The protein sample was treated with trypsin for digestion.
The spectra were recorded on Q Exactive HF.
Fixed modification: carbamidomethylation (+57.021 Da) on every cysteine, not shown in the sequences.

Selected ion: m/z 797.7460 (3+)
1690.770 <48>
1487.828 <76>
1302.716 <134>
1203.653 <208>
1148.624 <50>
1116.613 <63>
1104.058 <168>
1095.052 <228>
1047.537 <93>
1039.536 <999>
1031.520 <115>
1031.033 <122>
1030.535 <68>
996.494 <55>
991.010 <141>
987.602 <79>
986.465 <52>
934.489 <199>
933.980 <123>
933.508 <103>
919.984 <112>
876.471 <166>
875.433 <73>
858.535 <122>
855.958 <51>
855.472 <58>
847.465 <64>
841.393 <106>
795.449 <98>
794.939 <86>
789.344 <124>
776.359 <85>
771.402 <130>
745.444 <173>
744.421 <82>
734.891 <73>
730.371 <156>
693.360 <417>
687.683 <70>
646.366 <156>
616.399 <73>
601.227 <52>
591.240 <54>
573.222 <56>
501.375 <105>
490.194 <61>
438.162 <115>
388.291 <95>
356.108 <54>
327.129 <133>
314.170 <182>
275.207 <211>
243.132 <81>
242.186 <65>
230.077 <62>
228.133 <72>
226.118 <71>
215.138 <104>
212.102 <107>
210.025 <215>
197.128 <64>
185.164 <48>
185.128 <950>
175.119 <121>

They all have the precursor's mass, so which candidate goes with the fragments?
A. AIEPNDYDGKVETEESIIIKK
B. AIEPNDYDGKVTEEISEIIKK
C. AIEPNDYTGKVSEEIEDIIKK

AIEPNDYTGKVSEEIEDIIKK, option C. Number of matched b and y ions: 12 for A, 11 for B and 19 for C.

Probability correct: 0.99
Annotation: y18 2+ = 1039.536, b2 = 185.128, y18 3+ = 693.360, y19-H2O 2+ = 1095.052, y2 = 275.207, y10 = 1203.653, y16 2+ 13C = 934.489, b3 = 314.170, y6 = 745.444, y19 2+ = 1104.058, y15 2+ = 876.471, y17 2+ = 991.010, y11 = 1302.716, internal PND = 327.129, y16 2+ = 933.980, y7 = 858.535, y18-NH3 2+ = 1031.033, internal PN = 212.102, y4 = 501.375, internal IE-CO = 215.138, y3 = 388.291, y14 2+ = 794.939, y13 2+ = 744.421, internal IE = 243.132, y13 = 1487.828, y5 = 616.399, y18-H2O 2+ = 1030.535, internal IK = 242.186, y9 = 1116.613, internal ND = 230.077, internal PNDY = 490.194, internal PNDYT = 591.240